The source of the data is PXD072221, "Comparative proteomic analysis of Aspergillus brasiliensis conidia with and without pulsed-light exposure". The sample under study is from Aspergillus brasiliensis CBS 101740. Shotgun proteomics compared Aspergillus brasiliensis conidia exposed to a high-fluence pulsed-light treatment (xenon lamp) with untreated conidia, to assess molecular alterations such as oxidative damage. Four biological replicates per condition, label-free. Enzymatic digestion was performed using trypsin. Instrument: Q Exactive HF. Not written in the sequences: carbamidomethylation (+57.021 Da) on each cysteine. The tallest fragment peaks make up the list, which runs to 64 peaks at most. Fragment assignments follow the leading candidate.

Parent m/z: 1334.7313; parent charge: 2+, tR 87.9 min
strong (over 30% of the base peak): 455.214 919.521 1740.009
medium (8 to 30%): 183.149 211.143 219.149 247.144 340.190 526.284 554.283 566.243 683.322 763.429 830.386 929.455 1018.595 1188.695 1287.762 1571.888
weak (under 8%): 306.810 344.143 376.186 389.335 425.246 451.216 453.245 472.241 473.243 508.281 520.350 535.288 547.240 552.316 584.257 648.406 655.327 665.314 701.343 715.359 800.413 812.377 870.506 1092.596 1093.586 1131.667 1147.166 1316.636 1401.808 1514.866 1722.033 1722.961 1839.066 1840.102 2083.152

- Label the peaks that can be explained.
  1740.01 (y17); 455.21 (int. PIED); 919.52 (y8); 1188.70 (y11); 554.28 (int. PIEDV); 1287.76 (y12); 1018.60 (y9); 830.39 (b7); 929.46 (b8); 183.15 (int. PI-CO); 247.14 (b2); 219.15 (a2); 763.43 (y6); 211.14 (int. PI); 1571.89 (y15); 376.19 (b3); 648.41 (y5); 1839.07 (y18); 1131.67 (y10); 2083.15 (y20); 453.25 (int. PAGNI); 715.36 (b6); 870.51 (y17 2+); 552.32 (int. PAGNIV); 1722.96 (y17-NH3); 1514.87 (y14); 473.24 (b4); 520.35 (y4); 1147.17 (y22 2+); 812.38 (b7-H2O); 344.14 (int. EDV)

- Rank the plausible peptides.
  1. FVEPIEDVPAGNIVGLVGVDQFLLK, 99%

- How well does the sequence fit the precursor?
  Using the theoretical m/z of 1334.7335, one obtains an error of -1.6 ppm.

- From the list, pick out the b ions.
  b2, b3, b4, b6, b7 and b8.

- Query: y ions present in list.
  y4, y5, y6, y8, y9, y10, y11, y12, y14, y15, y17, y18, y20 and y22.

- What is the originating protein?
  Elongation factor 2 (ASPBRDRAFT_400991, A0A1L9UWY7), residues 430 to 454.